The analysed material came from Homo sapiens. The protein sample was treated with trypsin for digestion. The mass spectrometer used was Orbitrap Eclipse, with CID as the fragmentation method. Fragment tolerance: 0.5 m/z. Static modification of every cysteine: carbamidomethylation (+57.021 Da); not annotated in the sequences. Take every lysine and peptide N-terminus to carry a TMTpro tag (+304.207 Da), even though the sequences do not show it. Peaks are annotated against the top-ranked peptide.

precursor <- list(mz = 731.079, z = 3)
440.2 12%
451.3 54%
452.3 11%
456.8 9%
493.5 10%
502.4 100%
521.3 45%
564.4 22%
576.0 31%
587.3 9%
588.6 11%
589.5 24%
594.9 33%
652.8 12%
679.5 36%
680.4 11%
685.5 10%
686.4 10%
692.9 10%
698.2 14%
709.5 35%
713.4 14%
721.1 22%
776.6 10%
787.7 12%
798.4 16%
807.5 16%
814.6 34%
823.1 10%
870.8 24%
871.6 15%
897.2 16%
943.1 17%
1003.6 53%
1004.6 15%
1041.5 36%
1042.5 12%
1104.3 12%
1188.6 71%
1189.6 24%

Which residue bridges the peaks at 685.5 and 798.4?
The match is leucine or isoleucine (L/I): gap 112.9, residue mass 113.1.

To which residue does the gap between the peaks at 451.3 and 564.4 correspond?
Here the gap is 113.1, a match for leucine or isoleucine (L/I) with its residue mass of 113.1.

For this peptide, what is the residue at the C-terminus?
K, lysine.

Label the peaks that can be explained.
451.3 -> y1, 452.3 -> y1 M+1, 456.8 -> b7++, 502.4 -> y6++, 521.3 -> b8++, 564.4 -> y2, 576.0 -> y7++, 594.9 -> b9++, 679.5 -> y3, 680.4 -> y3 M+1, 685.5 -> b4, 692.9 -> b11++, 798.4 -> b5, 807.5 -> y4, 814.6 -> b13++, 870.8 -> b14++, 1003.6 -> y6, 1004.6 -> y6 M+1, 1041.5 -> b8, 1042.5 -> b8 M+1, 1188.6 -> b9, 1189.6 -> b9 M+1

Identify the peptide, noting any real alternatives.
* PGPELGGEFPVQDLK	high

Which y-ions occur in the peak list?
y1, y2, y3, y4, y6 and y7.

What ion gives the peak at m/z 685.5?
Assignment for m/z 685.5: b4, i.e. the first 4 residues (PGPE), charge 1+.

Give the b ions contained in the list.
b4, b5, b7, b8, b9, b11, b13 and b14.

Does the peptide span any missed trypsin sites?
None were missed.